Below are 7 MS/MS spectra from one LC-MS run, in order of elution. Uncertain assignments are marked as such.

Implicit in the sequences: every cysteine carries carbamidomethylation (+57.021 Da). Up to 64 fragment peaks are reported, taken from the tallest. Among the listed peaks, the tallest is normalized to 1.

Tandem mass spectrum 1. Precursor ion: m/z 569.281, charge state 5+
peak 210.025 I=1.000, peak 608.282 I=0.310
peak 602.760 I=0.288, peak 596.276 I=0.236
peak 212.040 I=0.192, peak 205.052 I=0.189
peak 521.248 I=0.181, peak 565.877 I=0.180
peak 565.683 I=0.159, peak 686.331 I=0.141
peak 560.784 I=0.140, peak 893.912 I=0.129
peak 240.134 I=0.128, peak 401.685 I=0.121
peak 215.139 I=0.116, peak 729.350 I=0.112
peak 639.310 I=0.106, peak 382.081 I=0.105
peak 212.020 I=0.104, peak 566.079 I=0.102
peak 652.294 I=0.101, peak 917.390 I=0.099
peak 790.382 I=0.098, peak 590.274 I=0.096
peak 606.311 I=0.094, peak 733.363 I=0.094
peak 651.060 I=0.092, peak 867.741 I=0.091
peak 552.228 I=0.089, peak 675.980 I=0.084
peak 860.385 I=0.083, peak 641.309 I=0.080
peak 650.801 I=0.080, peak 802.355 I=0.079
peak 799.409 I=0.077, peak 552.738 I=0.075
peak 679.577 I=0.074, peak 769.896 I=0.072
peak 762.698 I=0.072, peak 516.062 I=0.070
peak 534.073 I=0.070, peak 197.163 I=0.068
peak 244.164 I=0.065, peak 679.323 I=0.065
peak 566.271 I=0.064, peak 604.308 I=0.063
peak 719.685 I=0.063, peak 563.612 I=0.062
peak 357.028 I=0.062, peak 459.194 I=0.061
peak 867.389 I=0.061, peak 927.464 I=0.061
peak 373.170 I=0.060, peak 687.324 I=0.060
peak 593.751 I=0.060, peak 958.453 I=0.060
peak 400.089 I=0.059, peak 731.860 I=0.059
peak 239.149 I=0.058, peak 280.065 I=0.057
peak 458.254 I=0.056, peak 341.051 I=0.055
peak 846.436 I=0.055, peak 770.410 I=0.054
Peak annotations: y5 (521.248), y6 +S (608.282), y7^2 +H (373.170), y8 +G (802.355), y8^2 (401.685), y9 +D (917.390), y9^2 (459.194), y10^2 +W (552.228), y11^2 +T (602.760), y12^2 +V (652.294), y16^2 (893.912), y16^3 (596.276), y23^3 (867.389), b6 (686.331), b7 +I (799.409), b8 +Q (927.464), b13^2 (769.896), y6-H2O (590.274), y11-H2O^2 (593.751), prec-NH3^5 (565.683)
Sequence: KIGEEEIQKPEEKVTWDGHSGSMAR with an M+1 precursor
Reliability: leaning, 75%
Other candidates: KIGEEEIQ(deam)KPEEKVTWDGHSGSMAR (doubtful, 10%)
The 1 Da shift has two readings: isotope or deamidation.

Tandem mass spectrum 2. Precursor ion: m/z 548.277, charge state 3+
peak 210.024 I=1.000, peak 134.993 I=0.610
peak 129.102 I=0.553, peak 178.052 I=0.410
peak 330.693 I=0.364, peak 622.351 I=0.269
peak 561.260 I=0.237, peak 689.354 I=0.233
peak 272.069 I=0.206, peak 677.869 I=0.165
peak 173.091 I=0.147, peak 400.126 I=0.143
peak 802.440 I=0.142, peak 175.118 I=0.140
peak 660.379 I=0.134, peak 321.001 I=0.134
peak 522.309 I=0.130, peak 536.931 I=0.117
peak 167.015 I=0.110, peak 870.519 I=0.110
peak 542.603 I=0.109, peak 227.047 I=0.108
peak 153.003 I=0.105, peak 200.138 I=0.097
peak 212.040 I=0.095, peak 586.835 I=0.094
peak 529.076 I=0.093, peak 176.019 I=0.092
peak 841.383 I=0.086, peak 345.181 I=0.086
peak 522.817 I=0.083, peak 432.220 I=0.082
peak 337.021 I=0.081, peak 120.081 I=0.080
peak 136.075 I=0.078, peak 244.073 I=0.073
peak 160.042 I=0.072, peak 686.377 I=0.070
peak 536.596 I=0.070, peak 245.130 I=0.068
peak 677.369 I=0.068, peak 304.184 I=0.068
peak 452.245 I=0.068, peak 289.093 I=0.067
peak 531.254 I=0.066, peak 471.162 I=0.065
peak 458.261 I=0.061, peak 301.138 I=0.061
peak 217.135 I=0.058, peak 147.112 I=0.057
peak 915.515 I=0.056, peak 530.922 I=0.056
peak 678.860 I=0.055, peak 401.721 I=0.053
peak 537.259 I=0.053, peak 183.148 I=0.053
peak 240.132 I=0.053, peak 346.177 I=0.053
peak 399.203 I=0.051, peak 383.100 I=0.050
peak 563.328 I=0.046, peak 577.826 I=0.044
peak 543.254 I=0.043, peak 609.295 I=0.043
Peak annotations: y1 +R (175.118), y3 +QE (432.220), y4 +E (561.260), y5 +K (689.354), y5^2 (345.181), y6 +L (802.440), y6^2 (401.721), y7 +I (915.515), y7^2 (458.261), y8^2 +K (522.309), y9^2 +E (586.835), y10^2 +A (622.351), y11^2 +Q(-nh3) (677.869), y11^3 (452.245), b2 +CQ (289.093), b3 +Q(-nh3) (400.126), b4 +A (471.162), b7 +EKI (841.383), y4-H2O (543.254), y9-H2O^2 (577.826), b2-NH3 (272.069), b3-NH3 (383.100), prec-NH3^3 (542.603)
Sequence: CQQ(-nh3)AEKILKEQER
Reliability: leaning, 70%
Other candidates: CQ(-nh3)QAEKILKEQER (doubtful, 5%)
Localization is not certain.

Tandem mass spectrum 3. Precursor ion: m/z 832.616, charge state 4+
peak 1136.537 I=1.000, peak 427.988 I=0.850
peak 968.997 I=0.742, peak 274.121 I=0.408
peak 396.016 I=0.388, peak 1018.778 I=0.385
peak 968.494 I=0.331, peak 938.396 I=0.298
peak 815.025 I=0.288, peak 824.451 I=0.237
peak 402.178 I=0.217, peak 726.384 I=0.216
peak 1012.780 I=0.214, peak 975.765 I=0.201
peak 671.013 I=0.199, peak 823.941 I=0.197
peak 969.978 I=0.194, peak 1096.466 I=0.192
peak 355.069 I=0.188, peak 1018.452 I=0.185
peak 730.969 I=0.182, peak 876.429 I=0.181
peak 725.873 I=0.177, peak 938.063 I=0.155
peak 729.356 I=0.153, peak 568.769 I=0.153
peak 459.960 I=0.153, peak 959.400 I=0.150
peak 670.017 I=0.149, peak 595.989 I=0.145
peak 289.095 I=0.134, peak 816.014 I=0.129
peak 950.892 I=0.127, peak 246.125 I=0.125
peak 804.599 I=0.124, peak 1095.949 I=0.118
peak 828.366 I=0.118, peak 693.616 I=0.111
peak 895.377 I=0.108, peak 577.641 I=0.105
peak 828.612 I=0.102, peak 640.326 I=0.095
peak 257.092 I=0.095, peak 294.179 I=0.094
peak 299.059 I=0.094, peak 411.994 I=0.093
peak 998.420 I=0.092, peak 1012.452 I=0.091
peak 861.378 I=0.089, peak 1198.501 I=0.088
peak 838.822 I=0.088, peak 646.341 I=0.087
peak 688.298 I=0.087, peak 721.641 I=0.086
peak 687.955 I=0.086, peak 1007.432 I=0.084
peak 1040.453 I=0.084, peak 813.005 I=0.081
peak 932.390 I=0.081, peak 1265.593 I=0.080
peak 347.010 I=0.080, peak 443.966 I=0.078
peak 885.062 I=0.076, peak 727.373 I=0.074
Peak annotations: y2 +FK (294.179), y7 (729.356), y8 +F (876.429), y10 +PY (1136.537), y10^2 (568.769), y11 +E (1265.593), y21^2 (1198.501), y25^3 (938.063), y26^3 +L (975.765), y27^3 +Q (1018.452), b2 +LC (274.121), b3 +Q (402.178), b18^3 (687.955), b19^2 +E (1095.949), b19^3 (730.969), a2 (246.125), int. CAG (289.095), y25^3+i (938.396), y27^3+i (1018.778)
Sequence: LCQLCAGKGTDKCACSNHEPYFGYSGAFK with an M+1 precursor
Reliability: fairly confident, 85%
Calculated mass: 3325.4413 Da; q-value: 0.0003

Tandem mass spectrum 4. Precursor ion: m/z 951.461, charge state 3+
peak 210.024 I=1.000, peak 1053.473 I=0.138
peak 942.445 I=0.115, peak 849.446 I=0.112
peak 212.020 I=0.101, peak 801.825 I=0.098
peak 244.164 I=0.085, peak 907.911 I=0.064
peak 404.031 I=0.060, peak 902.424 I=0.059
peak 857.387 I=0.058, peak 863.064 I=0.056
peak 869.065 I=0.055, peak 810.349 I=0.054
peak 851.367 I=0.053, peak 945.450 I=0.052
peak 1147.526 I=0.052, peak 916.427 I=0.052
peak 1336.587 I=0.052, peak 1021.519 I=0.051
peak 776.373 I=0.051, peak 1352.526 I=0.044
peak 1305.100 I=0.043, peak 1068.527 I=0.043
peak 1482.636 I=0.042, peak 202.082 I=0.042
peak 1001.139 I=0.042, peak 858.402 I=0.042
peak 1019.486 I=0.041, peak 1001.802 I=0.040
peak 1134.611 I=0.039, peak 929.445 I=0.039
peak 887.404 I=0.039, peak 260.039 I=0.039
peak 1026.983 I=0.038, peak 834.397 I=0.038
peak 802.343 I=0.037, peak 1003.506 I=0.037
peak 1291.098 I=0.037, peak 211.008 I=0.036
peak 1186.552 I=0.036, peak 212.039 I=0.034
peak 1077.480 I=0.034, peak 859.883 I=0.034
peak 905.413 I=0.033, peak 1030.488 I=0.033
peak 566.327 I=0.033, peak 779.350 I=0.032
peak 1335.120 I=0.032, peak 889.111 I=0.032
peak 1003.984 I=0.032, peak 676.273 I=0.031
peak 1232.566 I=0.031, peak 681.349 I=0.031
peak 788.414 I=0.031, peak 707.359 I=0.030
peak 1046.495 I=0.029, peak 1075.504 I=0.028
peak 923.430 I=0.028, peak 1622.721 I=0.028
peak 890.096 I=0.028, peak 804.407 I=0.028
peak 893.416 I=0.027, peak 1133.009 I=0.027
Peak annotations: y9 (1021.519), y10 +L (1134.611), y18^2 (1030.488), b13 (1482.636), b14^2 +H (810.349), b15^2 +V (859.883), b16^2 +L (916.427), y9-H2O (1003.506), b7-NH3 (776.373), b8-NH3 (905.413), b10-NH3 (1077.480), b12-NH3 (1352.526), b12-H2O^2 (676.273), b14-NH3^2 (801.825), b15-NH3^2 (851.367), b16-NH3^2 (907.911), prec-H2O^3 (945.450)
Sequence: QQTQHAVEGDCDIHVLKQDGQFSVL
Reliability: tentative, 60%

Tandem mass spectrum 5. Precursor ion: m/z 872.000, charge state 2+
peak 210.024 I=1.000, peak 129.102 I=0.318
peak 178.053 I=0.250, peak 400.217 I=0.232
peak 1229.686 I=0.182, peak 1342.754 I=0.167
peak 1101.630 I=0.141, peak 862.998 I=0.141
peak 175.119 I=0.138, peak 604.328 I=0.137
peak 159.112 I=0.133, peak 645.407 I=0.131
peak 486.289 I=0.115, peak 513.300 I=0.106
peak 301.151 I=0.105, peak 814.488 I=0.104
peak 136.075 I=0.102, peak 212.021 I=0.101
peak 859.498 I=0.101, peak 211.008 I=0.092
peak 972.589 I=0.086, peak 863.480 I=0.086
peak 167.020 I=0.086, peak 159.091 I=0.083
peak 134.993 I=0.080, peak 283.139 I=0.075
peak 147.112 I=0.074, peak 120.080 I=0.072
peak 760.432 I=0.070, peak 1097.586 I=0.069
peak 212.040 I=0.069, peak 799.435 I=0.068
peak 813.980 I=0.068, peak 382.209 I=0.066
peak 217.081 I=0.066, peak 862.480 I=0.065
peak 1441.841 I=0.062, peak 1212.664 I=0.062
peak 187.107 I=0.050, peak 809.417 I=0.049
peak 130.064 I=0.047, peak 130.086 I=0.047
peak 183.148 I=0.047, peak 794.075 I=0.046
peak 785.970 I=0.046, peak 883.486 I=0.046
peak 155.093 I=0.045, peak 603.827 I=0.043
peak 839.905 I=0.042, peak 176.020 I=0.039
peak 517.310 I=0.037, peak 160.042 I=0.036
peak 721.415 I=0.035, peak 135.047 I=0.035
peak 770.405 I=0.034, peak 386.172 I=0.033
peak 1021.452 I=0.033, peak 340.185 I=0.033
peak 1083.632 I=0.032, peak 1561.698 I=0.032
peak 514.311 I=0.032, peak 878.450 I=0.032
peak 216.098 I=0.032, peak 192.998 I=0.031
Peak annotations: y1 +R (175.119), y5 (517.310), y6 +K (645.407), y7 +D (760.432), y8 +V (859.498), y9 +I (972.589), y10 +E (1101.630), y11 +Q (1229.686), y12 +I (1342.754), y13 +V (1441.841), y13^2 (721.415), y15^2 +GK (813.980), b3 +N(deam)GK (301.151), b4 +V (400.217), b5 +I (513.300), b7 +QE (770.405), b8 +I (883.486), b10 +VD (1097.586), y10-H2O (1083.632), y11-NH3 (1212.664), b3-H2O (283.139), b4-H2O (382.209), b11-H2O^2 (604.328), prec-H2O^2 (862.480), y15^2+i (814.488)
Sequence: N(deam)GKVIQEIVDKSGVVR with an M+1 precursor
Reliability: fairly confident, 90%
Calculated mass: 1740.9734 Da

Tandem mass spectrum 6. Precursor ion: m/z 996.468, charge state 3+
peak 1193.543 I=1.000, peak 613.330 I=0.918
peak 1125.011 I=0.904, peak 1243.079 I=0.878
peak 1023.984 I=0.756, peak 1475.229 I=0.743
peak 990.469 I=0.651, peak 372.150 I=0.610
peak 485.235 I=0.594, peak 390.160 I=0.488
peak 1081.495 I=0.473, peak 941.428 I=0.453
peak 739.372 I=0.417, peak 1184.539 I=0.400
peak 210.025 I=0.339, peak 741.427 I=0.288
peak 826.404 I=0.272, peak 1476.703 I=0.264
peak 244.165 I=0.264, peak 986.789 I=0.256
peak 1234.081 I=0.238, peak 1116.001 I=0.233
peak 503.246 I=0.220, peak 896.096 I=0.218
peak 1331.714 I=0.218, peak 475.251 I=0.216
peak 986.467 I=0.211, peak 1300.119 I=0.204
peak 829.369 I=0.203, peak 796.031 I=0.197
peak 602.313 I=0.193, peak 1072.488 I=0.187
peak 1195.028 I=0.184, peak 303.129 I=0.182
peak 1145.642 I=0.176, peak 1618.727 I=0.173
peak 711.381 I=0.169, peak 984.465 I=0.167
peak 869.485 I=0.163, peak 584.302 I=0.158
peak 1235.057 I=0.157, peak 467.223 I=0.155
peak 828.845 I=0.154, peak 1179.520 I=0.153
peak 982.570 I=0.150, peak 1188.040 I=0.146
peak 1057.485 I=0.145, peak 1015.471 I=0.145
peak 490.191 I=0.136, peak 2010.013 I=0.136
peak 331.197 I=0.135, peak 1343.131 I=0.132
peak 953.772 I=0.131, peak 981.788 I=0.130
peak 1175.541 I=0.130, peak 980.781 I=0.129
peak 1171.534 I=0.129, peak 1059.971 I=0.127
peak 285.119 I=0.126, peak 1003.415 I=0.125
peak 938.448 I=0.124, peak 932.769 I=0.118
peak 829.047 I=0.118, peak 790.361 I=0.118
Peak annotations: y2 +PK (244.165), y3 +S (331.197), y18^2 (1081.495), y19^2 +S (1125.011), y20^2 +H (1193.543), y21^2 +V (1243.079), y23^2 +SL (1343.131), y24^3 +Q (938.448), b3 +SSQ (303.129), b4 +S (390.160), b5 +L (503.246), b6 +V (602.313), b7 +H (739.372), b8 +S (826.404), y17-H2O^2 (1015.471), y18-H2O^2 (1072.488), y20-H2O^2 (1184.539), y21-H2O^2 (1234.081), b3-H2O (285.119), b4-H2O (372.150), b5-H2O (485.235), b6-H2O (584.302), a5 (475.251), a7 (711.381), prec-H2O^3 (990.469)
Sequence: SSQSLVHSNGNTYLNWY(ph)LQKAGQSPK
Reliability: tentative, 55%
Other candidates: SSQSLVHSNGNTY(ph)LNWYLQKAGQSPK (doubtful, 35%)
Localization is not certain.

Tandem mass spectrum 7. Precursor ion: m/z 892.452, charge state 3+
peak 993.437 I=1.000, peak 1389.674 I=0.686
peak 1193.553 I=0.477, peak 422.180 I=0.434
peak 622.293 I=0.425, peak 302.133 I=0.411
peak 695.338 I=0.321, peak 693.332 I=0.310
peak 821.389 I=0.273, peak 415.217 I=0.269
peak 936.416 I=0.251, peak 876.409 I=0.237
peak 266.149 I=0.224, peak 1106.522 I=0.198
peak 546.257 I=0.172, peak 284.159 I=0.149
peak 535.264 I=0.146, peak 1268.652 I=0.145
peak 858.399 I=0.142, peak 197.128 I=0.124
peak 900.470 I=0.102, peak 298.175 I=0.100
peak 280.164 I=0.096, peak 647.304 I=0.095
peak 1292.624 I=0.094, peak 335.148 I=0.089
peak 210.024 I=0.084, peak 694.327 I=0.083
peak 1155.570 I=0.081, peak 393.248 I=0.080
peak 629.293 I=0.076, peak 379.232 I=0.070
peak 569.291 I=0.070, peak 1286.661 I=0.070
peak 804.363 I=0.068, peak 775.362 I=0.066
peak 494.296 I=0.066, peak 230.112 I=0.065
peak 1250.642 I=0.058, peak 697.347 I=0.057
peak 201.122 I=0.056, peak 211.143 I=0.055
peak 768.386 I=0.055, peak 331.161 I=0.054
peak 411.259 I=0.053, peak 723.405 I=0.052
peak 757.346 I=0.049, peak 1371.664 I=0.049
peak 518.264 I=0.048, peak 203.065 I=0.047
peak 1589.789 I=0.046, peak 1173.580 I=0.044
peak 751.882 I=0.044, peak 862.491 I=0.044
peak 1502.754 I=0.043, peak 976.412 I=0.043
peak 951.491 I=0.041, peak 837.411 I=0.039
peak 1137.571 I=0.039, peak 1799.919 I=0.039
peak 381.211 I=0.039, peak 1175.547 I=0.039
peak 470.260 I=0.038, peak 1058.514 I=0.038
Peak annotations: y2 +CR (335.148), y3 +S (422.180), y4 +I (535.264), y5 +S (622.293), y6 +A (693.332), y7 +Q (821.389), y8 +D (936.416), y9 +G (993.437), y10 +L (1106.522), y11 +S (1193.553), y12 +V (1292.624), y13 +P (1389.674), y13^2 (695.338), y14 +L (1502.754), y14^2 (751.882), y15 +S (1589.789), y17 +PL (1799.919), y17^2 (900.470), b2 +SD (203.065), b3 +V (302.133), b4 +L (415.217), b5 +M (546.257), b6 +T (647.304), b7 +Q (775.362), b8 +T (876.409), b11 +PLS (1173.580), b12 +L (1286.661), y7-NH3 (804.363), y9-NH3 (976.412), y11-H2O (1175.547), y13-H2O (1371.664), b6-H2O (629.293), b7-H2O (757.346), b8-H2O (858.399), b11-H2O (1155.570), b12-H2O (1268.652), a5 (518.264), int. PV (197.128), int. LS (201.122), int. PL (211.143), int. TQ (230.112), int. PVS-H2O (266.149), int. PLS-H2O (280.164), int. PVS (284.159), int. PLS (298.175), int. TQT (331.161), int. PLSL (411.259), int. PVSLGD (569.291)
Sequence: SDVLMTQTPLSLPVSLGDQASISCR
Reliability: confident, 99%
Calculated mass: 2674.3306 Da; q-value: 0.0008; Peptide ends: one end was not made by the enzyme

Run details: The study covers Homo sapiens and Mus musculus. The protease used was trypsin. MS/MS acquired on Q Exactive.